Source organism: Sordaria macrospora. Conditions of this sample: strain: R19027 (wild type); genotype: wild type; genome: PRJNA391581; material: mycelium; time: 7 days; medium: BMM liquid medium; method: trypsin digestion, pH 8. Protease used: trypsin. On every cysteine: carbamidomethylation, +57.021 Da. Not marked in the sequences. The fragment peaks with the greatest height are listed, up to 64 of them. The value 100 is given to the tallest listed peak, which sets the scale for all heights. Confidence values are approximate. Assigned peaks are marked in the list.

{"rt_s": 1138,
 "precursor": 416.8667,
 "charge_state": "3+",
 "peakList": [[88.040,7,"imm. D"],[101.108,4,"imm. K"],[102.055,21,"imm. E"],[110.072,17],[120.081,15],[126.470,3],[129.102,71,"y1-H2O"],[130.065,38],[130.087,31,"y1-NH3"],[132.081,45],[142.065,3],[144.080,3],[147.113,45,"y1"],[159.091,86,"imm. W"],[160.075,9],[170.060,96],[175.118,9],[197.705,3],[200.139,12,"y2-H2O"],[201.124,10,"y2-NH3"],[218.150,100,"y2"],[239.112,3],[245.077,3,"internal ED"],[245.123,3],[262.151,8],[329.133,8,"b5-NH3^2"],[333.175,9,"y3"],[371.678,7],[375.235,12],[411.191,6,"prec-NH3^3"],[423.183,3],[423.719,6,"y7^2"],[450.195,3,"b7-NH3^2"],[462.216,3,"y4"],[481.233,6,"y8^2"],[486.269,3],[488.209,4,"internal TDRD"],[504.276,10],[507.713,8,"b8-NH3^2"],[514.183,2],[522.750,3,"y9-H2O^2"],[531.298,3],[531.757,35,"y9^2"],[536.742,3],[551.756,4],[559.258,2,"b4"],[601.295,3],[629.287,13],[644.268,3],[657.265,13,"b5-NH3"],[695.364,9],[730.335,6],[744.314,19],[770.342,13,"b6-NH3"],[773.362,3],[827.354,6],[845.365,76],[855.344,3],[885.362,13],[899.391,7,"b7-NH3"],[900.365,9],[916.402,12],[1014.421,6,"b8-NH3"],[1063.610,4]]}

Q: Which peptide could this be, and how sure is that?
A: WTDRDLEDAK
Match probability: 99%

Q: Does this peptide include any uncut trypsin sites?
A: Yes; the enzyme missed 1, after R4.

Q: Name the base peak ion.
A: m/z 218.150 is due to y2, that is, the last 2 residues (AK), charge 1+.

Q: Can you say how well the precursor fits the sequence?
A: Against the calculated m/z of 416.8667, the error is 0.0 ppm.